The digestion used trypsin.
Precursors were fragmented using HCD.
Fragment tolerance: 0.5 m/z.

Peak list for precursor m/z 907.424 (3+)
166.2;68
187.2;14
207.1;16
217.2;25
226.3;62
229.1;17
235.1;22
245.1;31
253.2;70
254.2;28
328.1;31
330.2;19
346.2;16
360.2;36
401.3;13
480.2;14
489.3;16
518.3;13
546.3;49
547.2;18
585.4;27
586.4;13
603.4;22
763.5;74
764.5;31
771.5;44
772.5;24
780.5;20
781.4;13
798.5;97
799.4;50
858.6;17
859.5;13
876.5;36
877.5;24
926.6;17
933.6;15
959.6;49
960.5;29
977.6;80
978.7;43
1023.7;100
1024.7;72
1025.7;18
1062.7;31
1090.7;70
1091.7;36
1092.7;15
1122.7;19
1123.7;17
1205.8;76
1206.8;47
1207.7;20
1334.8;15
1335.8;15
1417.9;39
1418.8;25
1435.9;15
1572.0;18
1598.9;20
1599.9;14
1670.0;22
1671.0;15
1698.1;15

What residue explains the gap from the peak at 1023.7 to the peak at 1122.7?
Gap 99.0: valine (V), residue mass 99.1.

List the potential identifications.
RPC[Carbamidomethyl]FSDLTLDETYVPKPFDGESF 0.99

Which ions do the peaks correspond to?
1023.7 → y_9
798.5 → y_7
977.6 → b_8
1205.8 → b_10
763.5 → b_6
1024.7 → y_9 isotope
1090.7 → b_9
253.2 → y_2
166.2 → y_1
226.3 → a_2
799.4 → y_7 isotope
546.3 → b_9++
959.6 → b_8-H2O
1206.8 → b_10 isotope
978.7 → b_8 isotope
1091.7 → b_9 isotope
876.5 → b_7
1062.7 → a_9
764.5 → b_6 isotope
877.5 → b_7 isotope
603.4 → b_10++
780.5 → y_7-H2O
1598.9 → b_13
1122.7 → y_10
858.6 → b_7-H2O
926.6 → y_8
1123.7 → y_10 isotope
489.3 → b_8++
1335.8 → b_11 isotope
1334.8 → b_11
1435.9 → b_12
1599.9 → b_13 isotope
781.4 → y_7-H2O isotope

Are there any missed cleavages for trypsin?
No.